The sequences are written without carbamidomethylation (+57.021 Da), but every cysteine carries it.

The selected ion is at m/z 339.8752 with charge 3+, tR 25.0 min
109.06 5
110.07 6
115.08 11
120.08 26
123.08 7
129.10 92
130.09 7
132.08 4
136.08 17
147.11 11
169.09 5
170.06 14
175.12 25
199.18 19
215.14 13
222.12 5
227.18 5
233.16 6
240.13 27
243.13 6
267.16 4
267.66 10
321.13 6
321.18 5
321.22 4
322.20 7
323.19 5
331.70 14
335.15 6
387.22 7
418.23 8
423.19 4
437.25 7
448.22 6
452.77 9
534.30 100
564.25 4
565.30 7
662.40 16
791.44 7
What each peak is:
175.12 → y(1)
437.25 → y(3)
534.30 → y(4)
267.66 → y(4)^2
662.40 → y(5)
331.70 → y(5)^2
791.44 → y(6)
452.77 → y(7)^2
227.18 → b(2)
323.19 → y(5)-NH3^2
387.22 → y(6)-H2O^2
199.18 → a(2)
215.14 → int LE-CO
243.13 → int LE
136.08 → imm(Y)
Best candidate: LLEKPYVR [firm]
Mods: none | Error: +1.9 ppm | Share of listed intensity explained: 47% | Cleavages seen: 6 of 7 | Species: Homo sapiens | Precursor neutral mass: 1016.604 Da | Order taken from the database: Y6-V7

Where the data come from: The specimen is from Homo sapiens. Recorded for this sample: tag: FLAG. The peptides result from digestion with trypsin. Fragmentation = HCD.